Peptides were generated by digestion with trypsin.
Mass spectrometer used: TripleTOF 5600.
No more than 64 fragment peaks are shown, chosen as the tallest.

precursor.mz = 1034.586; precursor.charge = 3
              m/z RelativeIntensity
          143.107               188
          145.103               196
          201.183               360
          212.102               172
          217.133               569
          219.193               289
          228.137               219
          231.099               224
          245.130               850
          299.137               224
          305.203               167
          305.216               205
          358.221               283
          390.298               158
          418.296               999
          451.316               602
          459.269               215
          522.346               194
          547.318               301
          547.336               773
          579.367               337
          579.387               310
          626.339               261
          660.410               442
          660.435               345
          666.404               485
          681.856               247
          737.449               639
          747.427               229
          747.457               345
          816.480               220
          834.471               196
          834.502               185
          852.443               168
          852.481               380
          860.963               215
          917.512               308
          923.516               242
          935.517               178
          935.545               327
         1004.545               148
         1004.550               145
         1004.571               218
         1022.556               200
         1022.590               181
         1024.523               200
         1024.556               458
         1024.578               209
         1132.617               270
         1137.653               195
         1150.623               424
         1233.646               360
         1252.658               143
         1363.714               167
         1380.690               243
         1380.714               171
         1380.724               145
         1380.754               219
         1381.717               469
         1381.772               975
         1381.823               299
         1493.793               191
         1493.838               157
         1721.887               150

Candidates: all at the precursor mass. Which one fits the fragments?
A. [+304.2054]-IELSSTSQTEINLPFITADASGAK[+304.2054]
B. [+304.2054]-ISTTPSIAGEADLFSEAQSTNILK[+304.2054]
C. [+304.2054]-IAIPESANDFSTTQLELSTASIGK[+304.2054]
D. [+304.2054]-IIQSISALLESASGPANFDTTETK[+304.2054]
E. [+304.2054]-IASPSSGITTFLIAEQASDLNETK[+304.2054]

A, peptide [+304.2054]-IELSSTSQTEINLPFITADASGAK[+304.2054].

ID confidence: 0.99
Explained peaks: 418.296 b1; 1381.772 y11; 245.130 int PF; 547.336 b2; 737.449 y5; 451.316 y1; 217.133 int PF-CO; 666.404 y4; 1024.556 y8; 1150.623 b8; 852.481 y6; 1233.646 b9-H2O; 747.457 b4; 660.435 b3; 579.367 y3; 935.545 b6; 917.512 b6-H2O; 1132.617 b8-H2O; 923.516 y7; 231.099 int TE; 816.480 b5-H2O; 1022.556 b7; 834.471 y6-H2O; 1137.653 y9; 522.346 y2; 1493.793 b11; 834.502 b5; 1380.714 b10; 1363.714 b10-NH3; 390.298 a1; 1004.550 b7-H2O